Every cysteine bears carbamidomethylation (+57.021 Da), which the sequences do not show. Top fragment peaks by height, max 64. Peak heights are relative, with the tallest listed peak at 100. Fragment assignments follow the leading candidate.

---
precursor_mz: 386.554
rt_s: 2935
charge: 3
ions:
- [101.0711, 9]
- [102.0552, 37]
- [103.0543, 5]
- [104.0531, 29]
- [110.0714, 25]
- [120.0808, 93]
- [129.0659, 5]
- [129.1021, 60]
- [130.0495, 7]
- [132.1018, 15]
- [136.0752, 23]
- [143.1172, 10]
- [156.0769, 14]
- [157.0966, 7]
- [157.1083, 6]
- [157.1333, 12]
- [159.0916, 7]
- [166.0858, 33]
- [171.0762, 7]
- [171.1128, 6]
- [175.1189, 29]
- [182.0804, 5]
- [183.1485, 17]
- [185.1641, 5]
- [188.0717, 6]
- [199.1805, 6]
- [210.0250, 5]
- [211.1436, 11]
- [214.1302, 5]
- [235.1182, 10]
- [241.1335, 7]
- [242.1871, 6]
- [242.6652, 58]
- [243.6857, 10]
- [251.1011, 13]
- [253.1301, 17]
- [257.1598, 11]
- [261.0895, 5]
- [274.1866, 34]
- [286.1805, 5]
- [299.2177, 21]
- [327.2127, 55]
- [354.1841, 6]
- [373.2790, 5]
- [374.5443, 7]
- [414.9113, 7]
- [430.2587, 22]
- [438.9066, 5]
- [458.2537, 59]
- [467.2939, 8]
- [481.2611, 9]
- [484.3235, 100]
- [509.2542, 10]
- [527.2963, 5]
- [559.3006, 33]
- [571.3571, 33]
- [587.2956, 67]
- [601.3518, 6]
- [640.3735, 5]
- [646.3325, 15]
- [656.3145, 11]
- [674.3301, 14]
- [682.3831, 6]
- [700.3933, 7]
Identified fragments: 175.1189 -> y1 +R, 274.1866 -> y2 +V, 484.3235 -> y4 +PI, 242.6652 -> y4^2, 571.3571 -> y5 +S, 286.1805 -> y5^2, 700.3933 -> y6 +E, 214.1302 -> b2 +RG, 327.2127 -> b3 +I, 458.2537 -> b4 +M, 587.2956 -> b5 +E, 674.3301 -> b6 +S, 157.1083 -> y1-H2O, 257.1598 -> y2-NH3, 467.2939 -> y4-NH3, 682.3831 -> y6-H2O, 656.3145 -> b6-H2O, 299.2177 -> a3, 430.2587 -> a4, 559.3006 -> a5, 646.3325 -> a6, 143.1172 -> int. GI-CO, 171.1128 -> int. GI, 183.1485 -> int. PI-CO, 211.1436 -> int. PI, 261.0895 -> int. ME, 102.0552 -> immonium E, 104.0531 -> immonium M
ID: RGIMESPIVR
Estimated confidence: very high, 99%
Modifications: none; Chemical formula: C49H88N16O14S; Calculated monoisotopic mass: 1156.6387 Da; Matched intensity: 60%; Bonds covered: 7 of 9; Protein: MAGUK p55 subfamily member 2 (MPP2, Q14168); Protein positions: 37-46; Taxon: Homo sapiens

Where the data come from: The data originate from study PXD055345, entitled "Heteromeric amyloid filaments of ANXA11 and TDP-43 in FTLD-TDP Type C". Sample: Homo sapiens. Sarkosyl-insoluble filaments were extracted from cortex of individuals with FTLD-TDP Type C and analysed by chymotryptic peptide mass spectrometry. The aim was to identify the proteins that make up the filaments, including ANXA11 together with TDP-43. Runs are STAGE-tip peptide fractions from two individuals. Conditions of this sample: material: prefrontal cortex, sarkosyl-insoluble filament extract; clinical group: FTLD-TDP type C; extract: sarkosyl-insoluble, chymotrypsin digest; fraction: 4. Proteins were cut into peptides with chymotrypsin. Measured on Q Exactive Plus (HCD).